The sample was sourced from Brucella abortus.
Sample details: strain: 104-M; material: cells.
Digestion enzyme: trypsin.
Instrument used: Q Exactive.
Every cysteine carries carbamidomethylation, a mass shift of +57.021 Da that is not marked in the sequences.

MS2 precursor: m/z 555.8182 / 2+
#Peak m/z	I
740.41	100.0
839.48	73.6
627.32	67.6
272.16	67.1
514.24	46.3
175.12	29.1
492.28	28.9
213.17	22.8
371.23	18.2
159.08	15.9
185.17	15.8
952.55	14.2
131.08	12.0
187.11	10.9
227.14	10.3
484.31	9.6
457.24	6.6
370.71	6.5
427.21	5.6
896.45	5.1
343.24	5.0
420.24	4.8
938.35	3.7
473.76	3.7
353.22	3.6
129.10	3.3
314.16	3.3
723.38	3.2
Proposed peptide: SAIVLISHDR
Est. probability: 0.99
Next best: none close
Modifications: none; Calculated monoisotopic mass: 1109.6193 Da; Precursor error: +2.3 ppm; Bond coverage: 7 of 9; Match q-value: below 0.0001; Protein match: ABC transporter, ATP-binding protein (BruAb1_1738, Q57BC8); Position in protein: 167-176; Taxon: Brucella abortus; Measured neutral mass: 1109.622 Da; Order not fixed by the main ion series: S1-A2, H8-D9
Assignments: {"740.41": "y6+", "839.48": "y7+", "627.32": "y5+", "272.16": "b3+", "514.24": "y4+", "175.12": "y1+", "371.23": "b4+", "159.08": "b2+", "952.55": "y8+", "131.08": "a2+", "484.31": "b5+", "370.71": "y6++", "427.21": "y3+", "343.24": "a4+", "420.24": "y7++", "353.22": "b4-H2O+", "314.16": "y5++", "723.38": "y6-NH3+"}